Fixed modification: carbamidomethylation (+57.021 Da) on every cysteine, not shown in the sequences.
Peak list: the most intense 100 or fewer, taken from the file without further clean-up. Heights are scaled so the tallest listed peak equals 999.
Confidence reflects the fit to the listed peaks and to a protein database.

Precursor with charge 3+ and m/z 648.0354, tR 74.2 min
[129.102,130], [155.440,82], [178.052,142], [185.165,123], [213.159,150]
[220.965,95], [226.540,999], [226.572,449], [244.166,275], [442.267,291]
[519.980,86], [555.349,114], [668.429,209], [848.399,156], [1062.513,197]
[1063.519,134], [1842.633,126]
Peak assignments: 244.166 (y2) | 442.267 (y4) | 555.349 (y5) | 668.429 (y6) | 213.159 (b2) | 848.399 (b7) | 1062.513 (b9) | 129.102 (y1-H2O) | 185.165 (a2) | 1063.519 (b9 13C)
Best candidate: VLKDYNDVDIVLIPTPK
Probability: 90%
Other contenders: none found
Mods: none; Monoisotopic mass: 1941.0823 Da; Precursor error: +1.1 ppm; Cleavages seen: 7 of 16; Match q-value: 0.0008; Observed mass: 1941.084 Da; Specificity: one end was not made by the enzyme

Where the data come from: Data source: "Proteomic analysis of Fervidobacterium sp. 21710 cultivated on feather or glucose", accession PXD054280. The study asks which enzymes the thermophilic anaerobic bacterium Fervidobacterium sp. 21710 uses to degrade chicken feather keratin. Cells were grown with feather or glucose as sole carbon source, and both the cellular proteome and the exoproteome were analysed by label-free shotgun proteomics and compared between feather and glucose cultures. Conditions of this sample: organism: Fervidobacterium sp; strain: DSM 21710; genome: CP126500. The enzyme used for digestion was trypsin. Mass spectrometer used: Orbitrap Exploris 480.